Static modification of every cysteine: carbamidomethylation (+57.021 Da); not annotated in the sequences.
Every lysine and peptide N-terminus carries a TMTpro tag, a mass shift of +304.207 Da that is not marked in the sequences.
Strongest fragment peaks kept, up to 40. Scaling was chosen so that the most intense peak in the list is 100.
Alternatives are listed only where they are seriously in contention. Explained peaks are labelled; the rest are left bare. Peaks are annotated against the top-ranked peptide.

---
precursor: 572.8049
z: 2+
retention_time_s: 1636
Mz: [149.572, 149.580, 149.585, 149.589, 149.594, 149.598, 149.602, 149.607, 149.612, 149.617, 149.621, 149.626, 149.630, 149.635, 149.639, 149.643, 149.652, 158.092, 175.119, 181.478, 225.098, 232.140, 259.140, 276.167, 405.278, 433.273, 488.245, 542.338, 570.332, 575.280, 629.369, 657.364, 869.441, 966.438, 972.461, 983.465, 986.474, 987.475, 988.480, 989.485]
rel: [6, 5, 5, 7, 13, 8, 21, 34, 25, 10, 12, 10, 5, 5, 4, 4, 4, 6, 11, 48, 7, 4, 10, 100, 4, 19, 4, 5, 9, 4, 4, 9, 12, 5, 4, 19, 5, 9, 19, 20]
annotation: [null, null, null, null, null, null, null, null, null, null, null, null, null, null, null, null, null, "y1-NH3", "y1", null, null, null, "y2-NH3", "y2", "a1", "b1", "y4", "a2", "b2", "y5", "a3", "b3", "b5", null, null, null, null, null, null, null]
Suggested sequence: QHSPDTR [98%]
Formula: C41[13C]7H78N14[15N]2O16; Calculated monoisotopic mass: 1143.5957 Da; Precursor error: -0.4 ppm; Intensity explained: 38%; Backbone bonds with an ion: 5 of 6; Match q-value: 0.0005; Neutral mass: 1143.595 Da

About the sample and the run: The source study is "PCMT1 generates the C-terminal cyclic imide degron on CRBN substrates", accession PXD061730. Species in the dataset: Homo sapiens and Mus musculus. Sample conditions: run type: fraction series; material: hippocampus; tmt channels: wild type and Crbn knockout mice (4 each); fraction: 7. Protein digestion was performed with trypsin. Data were collected with HCD fragmentation on Orbitrap Eclipse.